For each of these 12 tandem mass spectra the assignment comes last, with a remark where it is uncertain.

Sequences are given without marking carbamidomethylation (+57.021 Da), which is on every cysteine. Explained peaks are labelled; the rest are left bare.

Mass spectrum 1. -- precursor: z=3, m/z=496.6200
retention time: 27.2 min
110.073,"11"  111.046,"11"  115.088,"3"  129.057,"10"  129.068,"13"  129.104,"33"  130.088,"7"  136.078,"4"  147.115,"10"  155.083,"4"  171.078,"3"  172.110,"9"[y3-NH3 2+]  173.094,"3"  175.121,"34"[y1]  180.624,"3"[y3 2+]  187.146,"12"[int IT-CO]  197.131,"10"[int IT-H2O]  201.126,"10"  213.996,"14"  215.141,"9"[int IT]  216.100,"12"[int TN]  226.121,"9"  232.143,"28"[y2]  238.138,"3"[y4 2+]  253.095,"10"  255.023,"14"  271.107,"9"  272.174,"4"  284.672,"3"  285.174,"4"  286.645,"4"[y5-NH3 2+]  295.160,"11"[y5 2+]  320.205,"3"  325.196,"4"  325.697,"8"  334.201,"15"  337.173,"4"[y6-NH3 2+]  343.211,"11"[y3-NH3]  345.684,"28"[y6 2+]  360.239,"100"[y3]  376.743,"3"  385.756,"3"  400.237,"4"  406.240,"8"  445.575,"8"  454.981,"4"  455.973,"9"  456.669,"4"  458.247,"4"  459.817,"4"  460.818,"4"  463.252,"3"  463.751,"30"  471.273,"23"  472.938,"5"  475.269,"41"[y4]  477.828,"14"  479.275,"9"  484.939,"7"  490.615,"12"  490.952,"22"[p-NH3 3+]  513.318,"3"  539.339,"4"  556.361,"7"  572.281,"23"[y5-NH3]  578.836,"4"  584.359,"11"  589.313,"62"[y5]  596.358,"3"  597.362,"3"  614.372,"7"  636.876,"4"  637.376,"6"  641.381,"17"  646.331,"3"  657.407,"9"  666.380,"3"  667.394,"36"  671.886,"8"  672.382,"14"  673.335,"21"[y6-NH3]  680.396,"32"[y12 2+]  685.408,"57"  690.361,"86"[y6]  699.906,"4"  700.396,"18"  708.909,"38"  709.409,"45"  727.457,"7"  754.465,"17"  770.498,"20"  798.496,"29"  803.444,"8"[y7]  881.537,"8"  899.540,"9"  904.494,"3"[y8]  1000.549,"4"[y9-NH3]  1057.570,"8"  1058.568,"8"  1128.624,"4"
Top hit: KVN[+0.9840]KITITNDKGR
Match probability: 0.90

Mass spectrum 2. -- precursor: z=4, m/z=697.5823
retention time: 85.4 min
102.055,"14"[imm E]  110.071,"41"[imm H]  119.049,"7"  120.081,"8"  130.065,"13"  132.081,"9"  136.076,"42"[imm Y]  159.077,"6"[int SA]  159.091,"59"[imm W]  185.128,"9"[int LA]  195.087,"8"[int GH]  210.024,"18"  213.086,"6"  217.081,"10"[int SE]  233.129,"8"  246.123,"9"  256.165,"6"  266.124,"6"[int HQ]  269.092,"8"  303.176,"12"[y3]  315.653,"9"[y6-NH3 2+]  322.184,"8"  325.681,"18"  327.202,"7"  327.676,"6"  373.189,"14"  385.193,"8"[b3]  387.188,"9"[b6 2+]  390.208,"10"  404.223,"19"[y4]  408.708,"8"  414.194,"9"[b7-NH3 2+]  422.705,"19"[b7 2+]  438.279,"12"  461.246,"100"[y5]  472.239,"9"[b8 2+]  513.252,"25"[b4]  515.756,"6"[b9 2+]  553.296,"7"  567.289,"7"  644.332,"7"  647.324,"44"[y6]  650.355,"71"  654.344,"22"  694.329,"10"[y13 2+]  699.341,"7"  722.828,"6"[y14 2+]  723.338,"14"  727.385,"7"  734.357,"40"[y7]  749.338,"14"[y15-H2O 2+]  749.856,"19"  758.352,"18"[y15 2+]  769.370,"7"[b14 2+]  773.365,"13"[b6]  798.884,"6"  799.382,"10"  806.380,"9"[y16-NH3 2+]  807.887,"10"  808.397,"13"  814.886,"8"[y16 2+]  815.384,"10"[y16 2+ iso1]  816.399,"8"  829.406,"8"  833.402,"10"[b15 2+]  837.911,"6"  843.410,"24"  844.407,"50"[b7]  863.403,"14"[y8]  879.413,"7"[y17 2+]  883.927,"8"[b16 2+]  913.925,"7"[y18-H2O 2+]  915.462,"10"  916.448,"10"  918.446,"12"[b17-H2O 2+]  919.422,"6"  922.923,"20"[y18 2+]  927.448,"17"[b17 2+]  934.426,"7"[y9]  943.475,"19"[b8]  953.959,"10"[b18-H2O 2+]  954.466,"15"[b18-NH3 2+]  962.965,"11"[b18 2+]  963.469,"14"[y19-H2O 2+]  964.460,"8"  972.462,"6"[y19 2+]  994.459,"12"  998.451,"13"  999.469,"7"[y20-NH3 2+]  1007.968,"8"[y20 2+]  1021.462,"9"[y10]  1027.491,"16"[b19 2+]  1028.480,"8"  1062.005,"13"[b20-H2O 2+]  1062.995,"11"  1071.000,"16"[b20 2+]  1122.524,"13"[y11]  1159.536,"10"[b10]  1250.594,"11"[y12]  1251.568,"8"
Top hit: NNRQPYAVSELAGHQTSAESWGTGRA
Match probability: 0.99

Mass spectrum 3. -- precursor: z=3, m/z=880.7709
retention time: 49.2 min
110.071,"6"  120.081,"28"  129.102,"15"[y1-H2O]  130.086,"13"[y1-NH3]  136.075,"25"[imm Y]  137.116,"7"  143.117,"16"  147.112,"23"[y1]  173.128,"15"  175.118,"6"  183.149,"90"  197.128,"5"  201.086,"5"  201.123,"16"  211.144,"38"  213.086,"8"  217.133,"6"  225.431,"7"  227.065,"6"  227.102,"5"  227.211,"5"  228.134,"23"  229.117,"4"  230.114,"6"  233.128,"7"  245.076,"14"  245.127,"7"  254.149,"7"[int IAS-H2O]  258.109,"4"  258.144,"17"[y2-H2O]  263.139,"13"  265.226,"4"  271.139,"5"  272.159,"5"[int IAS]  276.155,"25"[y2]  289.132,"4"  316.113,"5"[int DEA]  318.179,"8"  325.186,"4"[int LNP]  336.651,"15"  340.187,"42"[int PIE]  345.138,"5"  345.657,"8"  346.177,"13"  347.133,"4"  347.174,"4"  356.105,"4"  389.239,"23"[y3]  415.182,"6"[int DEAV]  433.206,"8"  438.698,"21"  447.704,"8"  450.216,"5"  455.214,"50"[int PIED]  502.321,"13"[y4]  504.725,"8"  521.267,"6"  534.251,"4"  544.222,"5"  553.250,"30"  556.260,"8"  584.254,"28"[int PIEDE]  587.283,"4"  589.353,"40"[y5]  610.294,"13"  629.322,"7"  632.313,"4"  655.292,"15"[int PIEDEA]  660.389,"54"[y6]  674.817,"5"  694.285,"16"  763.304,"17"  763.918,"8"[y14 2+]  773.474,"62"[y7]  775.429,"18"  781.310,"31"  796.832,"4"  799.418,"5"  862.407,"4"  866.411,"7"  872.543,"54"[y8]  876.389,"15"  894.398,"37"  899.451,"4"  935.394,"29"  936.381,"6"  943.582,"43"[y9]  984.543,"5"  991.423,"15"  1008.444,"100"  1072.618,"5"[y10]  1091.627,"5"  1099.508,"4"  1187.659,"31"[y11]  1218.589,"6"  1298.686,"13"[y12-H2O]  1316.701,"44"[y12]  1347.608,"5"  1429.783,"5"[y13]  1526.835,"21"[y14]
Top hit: [+42.0106]-M[+15.9949]VYSTCSLNPIEDEAVIASLLEK
Match probability: 0.90

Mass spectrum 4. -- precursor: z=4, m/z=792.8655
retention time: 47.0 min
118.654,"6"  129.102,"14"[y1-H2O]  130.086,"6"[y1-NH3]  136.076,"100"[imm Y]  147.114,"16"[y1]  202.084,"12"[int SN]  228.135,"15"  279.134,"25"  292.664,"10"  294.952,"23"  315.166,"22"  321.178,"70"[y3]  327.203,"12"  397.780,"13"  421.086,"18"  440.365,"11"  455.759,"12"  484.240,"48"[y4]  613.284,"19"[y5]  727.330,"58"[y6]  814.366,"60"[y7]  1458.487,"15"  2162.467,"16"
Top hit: SLVDKPFAAKEDQLLCTDCYSNEYSSK
Match probability: 0.60
Could also be: something else (0.40)

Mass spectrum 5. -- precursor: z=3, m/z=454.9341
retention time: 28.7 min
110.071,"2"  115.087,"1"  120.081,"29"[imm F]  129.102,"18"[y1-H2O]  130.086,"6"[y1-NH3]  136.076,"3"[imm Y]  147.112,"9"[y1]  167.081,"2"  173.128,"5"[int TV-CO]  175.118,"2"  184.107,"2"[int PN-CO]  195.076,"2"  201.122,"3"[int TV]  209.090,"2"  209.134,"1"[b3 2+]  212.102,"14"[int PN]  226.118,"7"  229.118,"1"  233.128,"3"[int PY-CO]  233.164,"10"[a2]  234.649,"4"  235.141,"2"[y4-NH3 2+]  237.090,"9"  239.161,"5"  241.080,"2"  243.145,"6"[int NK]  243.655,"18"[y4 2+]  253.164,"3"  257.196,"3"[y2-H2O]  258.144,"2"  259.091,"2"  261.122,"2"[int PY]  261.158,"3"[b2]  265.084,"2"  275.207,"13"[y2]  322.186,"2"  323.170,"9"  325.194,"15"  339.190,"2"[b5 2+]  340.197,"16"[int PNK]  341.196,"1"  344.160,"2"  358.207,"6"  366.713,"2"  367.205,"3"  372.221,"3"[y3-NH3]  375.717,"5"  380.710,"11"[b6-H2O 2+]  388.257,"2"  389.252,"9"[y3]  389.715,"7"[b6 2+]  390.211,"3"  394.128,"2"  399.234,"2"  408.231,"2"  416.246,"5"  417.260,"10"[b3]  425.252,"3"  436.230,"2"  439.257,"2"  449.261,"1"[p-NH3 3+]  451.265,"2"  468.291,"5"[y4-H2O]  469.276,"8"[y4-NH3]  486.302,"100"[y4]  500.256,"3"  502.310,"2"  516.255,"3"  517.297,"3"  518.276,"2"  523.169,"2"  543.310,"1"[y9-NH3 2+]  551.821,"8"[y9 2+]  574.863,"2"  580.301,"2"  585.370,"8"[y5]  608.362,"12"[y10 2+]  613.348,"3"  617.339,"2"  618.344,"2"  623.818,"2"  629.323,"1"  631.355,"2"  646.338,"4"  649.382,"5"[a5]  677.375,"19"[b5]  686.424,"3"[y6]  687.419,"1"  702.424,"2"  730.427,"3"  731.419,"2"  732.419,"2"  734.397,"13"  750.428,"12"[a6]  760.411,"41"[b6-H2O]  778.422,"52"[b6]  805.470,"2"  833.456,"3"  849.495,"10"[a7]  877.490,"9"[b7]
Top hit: FLRPYTVPNKK
Match probability: 0.99

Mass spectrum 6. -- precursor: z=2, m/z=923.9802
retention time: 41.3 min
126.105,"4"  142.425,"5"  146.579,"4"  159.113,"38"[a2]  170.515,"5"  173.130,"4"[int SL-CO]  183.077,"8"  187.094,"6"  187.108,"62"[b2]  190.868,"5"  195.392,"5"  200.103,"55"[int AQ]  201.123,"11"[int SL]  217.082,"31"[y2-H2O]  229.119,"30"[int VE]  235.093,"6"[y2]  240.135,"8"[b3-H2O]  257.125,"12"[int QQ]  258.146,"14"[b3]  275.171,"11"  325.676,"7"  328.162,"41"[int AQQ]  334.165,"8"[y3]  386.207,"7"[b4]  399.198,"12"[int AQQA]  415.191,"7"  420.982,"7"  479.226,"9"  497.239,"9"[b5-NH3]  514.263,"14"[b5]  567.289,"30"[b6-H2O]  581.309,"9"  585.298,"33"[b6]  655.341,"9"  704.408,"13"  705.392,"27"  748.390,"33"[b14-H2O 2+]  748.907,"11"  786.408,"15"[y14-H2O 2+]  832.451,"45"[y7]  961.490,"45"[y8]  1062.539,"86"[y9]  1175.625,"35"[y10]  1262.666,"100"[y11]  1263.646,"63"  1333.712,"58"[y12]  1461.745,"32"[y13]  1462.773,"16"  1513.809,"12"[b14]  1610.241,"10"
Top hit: SVAQQASLTEQRLTVES
Match probability: 0.99

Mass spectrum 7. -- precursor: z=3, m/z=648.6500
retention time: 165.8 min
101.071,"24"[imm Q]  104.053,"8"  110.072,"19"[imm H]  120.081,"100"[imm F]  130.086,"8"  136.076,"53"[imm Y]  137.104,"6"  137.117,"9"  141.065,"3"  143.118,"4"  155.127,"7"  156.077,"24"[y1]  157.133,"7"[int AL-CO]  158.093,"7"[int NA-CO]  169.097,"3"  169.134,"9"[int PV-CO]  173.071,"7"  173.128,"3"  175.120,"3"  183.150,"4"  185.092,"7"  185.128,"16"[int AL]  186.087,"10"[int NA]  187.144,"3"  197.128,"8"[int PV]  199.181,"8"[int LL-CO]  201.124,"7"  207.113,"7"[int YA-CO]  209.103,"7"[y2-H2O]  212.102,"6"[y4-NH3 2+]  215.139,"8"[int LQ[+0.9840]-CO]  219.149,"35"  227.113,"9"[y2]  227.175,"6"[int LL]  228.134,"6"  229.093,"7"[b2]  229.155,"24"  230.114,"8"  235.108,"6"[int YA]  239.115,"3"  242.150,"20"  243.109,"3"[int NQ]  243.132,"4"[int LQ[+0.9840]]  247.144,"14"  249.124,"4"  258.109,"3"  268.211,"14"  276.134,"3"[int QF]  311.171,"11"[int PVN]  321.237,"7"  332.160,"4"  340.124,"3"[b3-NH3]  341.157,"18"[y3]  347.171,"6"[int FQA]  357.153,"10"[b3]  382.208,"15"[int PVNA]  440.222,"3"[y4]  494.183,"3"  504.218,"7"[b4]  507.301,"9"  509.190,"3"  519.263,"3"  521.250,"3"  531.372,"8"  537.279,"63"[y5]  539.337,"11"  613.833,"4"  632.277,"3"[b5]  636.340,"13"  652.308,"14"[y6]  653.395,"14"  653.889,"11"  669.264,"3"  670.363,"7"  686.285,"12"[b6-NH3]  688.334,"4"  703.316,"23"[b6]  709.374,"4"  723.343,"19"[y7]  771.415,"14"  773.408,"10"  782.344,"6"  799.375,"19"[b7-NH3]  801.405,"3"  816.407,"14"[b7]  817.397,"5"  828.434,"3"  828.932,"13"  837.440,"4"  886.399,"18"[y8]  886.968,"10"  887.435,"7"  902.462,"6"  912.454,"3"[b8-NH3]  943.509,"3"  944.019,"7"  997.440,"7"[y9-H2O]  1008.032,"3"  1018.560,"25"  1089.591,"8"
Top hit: NNQFQALLQ[+0.9840]YADPVNAH
Match probability: 0.50
Could also be: NNQFQALLQYADPVNAH selected as M+1 (0.45)

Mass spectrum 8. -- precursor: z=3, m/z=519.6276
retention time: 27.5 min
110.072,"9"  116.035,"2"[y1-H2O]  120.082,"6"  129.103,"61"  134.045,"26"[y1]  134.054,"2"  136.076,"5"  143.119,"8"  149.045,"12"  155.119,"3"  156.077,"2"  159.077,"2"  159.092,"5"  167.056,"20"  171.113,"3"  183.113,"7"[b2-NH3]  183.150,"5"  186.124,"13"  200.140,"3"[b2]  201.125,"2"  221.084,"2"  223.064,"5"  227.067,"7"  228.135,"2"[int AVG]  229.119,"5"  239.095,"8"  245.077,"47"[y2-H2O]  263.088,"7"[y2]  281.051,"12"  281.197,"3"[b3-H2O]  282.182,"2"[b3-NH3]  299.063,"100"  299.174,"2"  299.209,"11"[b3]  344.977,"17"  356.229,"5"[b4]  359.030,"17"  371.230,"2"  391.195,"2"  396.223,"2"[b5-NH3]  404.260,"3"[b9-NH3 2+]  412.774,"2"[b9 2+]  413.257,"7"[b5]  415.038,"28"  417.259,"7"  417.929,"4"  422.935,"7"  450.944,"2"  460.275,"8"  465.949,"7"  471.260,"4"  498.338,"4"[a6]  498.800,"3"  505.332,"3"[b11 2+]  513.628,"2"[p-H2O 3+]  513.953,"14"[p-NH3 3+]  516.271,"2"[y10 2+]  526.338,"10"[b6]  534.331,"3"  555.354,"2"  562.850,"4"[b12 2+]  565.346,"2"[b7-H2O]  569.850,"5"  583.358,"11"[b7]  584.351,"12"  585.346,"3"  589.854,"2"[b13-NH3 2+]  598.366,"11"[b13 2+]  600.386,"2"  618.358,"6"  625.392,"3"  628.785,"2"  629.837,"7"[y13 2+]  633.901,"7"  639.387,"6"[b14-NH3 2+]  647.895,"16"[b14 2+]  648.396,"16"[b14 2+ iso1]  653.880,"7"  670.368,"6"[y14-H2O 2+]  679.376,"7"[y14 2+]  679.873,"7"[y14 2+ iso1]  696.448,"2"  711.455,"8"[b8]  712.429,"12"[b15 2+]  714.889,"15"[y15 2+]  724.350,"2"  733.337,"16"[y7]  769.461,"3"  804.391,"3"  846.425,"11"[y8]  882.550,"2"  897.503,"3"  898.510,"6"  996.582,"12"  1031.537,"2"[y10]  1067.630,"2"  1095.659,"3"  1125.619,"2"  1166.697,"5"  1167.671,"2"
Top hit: KAVGGLGKLGKDAVED
Match probability: 0.99

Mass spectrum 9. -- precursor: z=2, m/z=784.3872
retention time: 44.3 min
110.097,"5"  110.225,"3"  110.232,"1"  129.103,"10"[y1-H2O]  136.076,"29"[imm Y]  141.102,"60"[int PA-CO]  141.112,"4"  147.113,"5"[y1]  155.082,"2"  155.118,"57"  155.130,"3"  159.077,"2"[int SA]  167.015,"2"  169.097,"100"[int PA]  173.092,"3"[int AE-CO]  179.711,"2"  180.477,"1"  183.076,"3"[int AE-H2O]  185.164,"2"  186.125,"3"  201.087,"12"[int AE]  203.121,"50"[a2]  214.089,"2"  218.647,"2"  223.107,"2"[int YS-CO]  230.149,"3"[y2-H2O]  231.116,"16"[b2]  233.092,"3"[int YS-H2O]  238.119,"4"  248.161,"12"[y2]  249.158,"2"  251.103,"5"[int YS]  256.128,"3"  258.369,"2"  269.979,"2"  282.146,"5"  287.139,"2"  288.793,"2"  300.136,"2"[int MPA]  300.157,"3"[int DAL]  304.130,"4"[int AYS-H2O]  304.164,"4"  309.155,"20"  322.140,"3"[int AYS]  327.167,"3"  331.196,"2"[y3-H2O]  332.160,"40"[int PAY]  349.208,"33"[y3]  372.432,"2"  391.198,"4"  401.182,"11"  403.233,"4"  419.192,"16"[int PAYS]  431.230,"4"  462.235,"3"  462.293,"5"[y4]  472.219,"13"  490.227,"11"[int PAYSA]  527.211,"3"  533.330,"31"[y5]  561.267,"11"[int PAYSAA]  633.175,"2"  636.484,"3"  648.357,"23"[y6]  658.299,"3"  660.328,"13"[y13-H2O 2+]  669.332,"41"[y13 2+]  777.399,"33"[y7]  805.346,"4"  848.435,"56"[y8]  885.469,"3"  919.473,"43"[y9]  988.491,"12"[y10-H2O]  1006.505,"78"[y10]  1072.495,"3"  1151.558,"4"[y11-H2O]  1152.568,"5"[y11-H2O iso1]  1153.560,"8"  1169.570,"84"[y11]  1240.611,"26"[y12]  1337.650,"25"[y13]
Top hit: VMPAYSAAEDALTTK
Match probability: 0.99

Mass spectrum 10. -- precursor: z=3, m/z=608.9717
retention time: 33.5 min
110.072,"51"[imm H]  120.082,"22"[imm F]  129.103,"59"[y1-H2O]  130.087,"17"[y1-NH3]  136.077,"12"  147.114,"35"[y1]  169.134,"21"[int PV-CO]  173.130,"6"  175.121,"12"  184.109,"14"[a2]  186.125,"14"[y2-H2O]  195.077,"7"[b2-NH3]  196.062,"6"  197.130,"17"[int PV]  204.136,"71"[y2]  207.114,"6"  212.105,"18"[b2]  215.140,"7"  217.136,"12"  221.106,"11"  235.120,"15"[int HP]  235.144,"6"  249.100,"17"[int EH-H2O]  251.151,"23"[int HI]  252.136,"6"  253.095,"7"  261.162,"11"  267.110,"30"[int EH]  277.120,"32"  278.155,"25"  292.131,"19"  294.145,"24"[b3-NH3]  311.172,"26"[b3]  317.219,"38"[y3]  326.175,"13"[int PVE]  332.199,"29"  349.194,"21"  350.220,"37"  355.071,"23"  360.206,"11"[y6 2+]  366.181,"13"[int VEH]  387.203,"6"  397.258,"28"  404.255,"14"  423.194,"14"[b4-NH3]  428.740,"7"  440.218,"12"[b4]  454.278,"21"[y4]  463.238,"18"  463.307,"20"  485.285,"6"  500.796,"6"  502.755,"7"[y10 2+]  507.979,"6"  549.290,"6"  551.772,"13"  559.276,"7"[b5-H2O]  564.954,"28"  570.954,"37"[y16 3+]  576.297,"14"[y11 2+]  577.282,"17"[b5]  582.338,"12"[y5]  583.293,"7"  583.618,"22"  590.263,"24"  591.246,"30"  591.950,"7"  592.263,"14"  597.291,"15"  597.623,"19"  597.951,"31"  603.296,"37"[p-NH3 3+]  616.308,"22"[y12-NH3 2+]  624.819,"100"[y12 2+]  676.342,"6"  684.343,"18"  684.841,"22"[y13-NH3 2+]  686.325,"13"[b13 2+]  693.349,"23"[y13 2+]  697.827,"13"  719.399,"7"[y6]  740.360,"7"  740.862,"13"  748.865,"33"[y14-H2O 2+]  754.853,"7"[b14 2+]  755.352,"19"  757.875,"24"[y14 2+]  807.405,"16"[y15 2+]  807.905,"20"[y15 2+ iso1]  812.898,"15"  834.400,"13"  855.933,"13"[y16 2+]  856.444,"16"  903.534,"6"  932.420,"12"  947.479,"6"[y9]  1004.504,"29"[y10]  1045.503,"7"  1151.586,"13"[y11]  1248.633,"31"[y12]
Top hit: NPVEHPFGGGNHQHIGK
Match probability: 0.99

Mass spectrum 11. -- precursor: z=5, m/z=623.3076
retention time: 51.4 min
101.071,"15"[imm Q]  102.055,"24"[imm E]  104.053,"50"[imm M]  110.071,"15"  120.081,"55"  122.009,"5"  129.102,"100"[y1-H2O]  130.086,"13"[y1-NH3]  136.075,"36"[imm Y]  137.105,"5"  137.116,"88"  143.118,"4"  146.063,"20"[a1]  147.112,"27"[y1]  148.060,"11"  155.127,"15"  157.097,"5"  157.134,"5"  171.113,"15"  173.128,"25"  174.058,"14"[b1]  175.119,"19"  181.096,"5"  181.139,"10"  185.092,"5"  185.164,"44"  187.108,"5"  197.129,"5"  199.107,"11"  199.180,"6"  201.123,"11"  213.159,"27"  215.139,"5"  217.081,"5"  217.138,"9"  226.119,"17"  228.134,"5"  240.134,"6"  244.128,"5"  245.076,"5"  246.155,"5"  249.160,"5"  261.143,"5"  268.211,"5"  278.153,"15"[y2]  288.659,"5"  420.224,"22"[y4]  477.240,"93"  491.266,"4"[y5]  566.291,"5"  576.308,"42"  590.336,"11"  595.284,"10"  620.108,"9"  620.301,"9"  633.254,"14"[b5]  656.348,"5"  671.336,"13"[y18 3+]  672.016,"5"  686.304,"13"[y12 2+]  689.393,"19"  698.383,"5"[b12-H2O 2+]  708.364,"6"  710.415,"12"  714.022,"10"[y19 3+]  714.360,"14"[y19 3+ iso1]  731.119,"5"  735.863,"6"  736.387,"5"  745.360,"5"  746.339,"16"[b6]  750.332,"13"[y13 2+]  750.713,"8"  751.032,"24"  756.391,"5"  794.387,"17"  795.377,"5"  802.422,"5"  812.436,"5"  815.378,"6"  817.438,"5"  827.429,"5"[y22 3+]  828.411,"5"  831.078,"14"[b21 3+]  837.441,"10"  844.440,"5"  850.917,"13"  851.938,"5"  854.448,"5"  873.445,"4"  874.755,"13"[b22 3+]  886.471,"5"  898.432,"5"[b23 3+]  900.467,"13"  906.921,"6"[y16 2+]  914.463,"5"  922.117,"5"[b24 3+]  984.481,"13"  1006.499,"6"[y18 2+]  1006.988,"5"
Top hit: [+42.0106]-MDKSELVQKAKLAEQAERYDDMAAAMK
Match probability: 0.99

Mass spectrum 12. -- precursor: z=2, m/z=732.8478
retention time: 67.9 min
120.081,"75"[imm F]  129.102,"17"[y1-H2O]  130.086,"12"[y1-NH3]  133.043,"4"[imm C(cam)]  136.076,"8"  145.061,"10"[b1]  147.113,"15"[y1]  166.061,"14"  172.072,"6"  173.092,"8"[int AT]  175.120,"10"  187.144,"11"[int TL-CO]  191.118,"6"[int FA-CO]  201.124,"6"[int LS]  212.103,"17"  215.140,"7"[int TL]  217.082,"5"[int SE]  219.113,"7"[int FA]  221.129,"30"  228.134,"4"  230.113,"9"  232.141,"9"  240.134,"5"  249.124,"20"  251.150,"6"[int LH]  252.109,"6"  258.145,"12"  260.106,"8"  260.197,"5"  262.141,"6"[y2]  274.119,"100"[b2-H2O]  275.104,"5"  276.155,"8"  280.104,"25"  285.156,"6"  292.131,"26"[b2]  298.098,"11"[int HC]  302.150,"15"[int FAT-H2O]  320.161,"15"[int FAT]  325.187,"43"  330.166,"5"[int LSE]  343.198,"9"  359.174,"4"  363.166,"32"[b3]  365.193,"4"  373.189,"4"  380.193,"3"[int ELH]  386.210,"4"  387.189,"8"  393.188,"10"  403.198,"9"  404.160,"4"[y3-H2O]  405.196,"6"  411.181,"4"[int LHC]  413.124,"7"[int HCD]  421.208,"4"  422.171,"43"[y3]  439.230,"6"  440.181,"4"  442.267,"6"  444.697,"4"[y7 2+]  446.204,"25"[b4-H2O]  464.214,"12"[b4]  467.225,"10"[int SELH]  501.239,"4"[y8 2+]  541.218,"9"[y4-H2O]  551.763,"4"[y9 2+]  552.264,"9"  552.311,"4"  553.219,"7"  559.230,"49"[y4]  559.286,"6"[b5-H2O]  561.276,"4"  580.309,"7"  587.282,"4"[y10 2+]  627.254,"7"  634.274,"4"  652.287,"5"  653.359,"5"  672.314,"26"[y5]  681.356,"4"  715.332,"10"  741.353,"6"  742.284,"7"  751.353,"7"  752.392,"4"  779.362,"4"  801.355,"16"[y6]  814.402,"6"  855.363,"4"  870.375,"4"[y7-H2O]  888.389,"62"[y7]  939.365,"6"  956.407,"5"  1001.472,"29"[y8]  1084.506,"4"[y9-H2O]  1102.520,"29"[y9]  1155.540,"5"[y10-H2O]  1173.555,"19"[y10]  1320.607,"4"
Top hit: [+43.0058]-TFATLSELHCDK
Match probability: 0.90

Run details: The sample material stems from Homo sapiens. Fragmentation = HCD.